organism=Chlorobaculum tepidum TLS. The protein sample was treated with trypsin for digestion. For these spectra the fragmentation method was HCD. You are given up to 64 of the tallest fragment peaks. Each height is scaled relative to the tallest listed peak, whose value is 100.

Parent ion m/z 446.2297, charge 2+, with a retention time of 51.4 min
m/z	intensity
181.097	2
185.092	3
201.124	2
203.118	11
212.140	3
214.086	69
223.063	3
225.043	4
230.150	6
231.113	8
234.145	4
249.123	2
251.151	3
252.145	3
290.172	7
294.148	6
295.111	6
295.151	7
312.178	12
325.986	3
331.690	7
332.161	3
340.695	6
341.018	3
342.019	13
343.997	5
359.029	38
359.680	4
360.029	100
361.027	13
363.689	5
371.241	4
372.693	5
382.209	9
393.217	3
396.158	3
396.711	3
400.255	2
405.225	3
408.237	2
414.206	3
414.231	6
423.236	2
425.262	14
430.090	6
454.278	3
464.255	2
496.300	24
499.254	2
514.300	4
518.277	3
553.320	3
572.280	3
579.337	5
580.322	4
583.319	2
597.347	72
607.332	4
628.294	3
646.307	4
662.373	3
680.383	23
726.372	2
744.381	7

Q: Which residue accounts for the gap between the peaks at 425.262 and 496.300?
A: Observed difference: 71.038. Matching residue: alanine (A). Residue mass: 71.037.

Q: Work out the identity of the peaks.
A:
312.178	y(2)
425.262	y(3)
496.300	y(4)
597.347	y(5)
744.381	y(6)
372.693	y(6)^2
295.111	b(2)
396.158	b(3)
295.151	y(2)-17
408.237	y(3)-17
579.337	y(5)-18
580.322	y(5)-17
290.172	y(5)-18^2
680.383	y(6)-64
726.372	y(6)-18
340.695	y(6)-64^2
363.689	y(6)-18^2
231.113	b(2)-64
332.161	b(3)-64
414.231	precursor-64^2
423.236	int. TALH

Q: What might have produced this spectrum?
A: FM[Oxidation]TALHR (firm, 99%)

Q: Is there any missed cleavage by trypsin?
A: No.

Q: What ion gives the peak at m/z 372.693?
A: What appears at m/z 372.693 is y(6)^2, namely the last 6 residues (MTALHR), charge 2+.

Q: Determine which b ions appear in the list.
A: b2 and b3.

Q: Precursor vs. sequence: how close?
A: Computed m/z 446.2289, giving +1.8 ppm error.